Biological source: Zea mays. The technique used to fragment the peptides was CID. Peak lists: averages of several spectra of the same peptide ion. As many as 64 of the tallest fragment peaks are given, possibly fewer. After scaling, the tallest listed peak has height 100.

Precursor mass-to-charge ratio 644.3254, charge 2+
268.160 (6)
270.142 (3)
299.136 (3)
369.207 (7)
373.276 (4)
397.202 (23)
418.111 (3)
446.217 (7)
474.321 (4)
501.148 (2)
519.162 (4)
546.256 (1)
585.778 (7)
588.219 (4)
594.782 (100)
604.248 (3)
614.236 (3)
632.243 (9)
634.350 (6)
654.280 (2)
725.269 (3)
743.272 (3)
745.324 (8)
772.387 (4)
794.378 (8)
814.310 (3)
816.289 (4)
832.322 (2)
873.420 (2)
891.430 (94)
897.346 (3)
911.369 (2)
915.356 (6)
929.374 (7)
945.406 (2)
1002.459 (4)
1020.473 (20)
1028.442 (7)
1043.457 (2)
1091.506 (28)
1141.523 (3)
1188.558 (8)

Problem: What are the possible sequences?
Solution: VPAEPC(+57.02)C(+57.02)TLIK (99%)

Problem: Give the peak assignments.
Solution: 373.276 (y3), 474.321 (y4), 634.350 (y5), 794.378 (y6), 891.430 (y7), 446.217 (y7^2), 1020.473 (y8), 1091.506 (y9), 546.256 (y9^2), 1188.558 (y10), 594.782 (y10^2), 268.160 (b3), 397.202 (b4), 654.280 (b6), 814.310 (b7), 915.356 (b8), 1028.442 (b9), 1141.523 (b10), 873.420 (y7-H2O), 1002.459 (y8-H2O), 585.778 (y10-H2O^2), 897.346 (b8-H2O), 369.207 (a4), 418.111 (internal PC(+57.02)C(+57.02)), 519.162 (internal PC(+57.02)C(+57.02)T), 632.243 (internal PC(+57.02)C(+57.02)TL), 745.324 (internal PC(+57.02)C(+57.02)TLI)

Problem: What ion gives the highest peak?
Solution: That peak, m/z 594.782, is y10^2: the last 10 residues (PAEPCCTLIK), charge 2+.

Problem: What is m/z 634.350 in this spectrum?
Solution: Peak at m/z 634.350, assigned y5: the last 5 residues (CTLIK), charge 1+.

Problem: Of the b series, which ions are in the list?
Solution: b3, b4, b6, b7, b8, b9 and b10.